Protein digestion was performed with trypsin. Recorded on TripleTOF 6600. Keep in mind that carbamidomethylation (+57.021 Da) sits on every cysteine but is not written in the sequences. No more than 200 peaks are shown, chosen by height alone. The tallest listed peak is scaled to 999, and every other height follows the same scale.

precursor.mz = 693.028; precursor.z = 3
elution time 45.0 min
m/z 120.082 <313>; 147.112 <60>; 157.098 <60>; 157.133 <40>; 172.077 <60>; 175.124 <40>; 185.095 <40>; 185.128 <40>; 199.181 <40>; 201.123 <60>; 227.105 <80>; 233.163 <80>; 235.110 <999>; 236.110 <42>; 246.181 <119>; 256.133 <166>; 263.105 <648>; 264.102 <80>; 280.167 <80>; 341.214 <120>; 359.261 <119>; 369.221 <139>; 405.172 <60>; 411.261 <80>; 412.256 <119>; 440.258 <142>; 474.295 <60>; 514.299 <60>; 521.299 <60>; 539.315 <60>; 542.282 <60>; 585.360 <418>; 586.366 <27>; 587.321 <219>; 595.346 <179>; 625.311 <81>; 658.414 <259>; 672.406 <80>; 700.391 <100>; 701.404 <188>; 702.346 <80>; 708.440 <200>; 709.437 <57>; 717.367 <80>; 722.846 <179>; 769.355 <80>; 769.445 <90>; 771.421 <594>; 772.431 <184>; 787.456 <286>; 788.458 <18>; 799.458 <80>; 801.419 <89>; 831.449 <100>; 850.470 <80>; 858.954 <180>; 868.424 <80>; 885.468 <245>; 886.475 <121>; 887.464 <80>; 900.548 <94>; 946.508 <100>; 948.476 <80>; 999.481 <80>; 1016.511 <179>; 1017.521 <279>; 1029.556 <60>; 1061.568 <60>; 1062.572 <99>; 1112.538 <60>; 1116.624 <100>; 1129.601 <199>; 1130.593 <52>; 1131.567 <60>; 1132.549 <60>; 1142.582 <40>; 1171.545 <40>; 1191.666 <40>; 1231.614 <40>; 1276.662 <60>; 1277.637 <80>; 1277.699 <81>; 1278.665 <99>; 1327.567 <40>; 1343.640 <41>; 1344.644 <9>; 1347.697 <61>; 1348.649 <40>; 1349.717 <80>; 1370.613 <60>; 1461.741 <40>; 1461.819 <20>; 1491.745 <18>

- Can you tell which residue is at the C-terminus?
  It is lysine (K).

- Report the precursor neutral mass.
  2076.062 Da; that is (m/z − 1.00728) times 3.

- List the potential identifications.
  - DFVPSALAFLMNGEPEIVK (99%)

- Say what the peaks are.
  147.112 → y1
246.181 → y2
359.261 → y3
585.360 → y5
771.421 → y7
885.468 → y8
1016.511 → y9
1129.601 → y10
1276.662 → y11
1347.697 → y12
263.105 → b2
801.419 → b8
948.476 → b9
1061.568 → b10
868.424 → y8-NH3
999.481 → y9-NH3
235.110 → a2
157.133 → int AL-CO
185.128 → int AL
227.105 → int EP
587.321 → int PSALAF
120.082 → immonium F
586.366 → y5 13C
772.431 → y7 13C
886.475 → y8 13C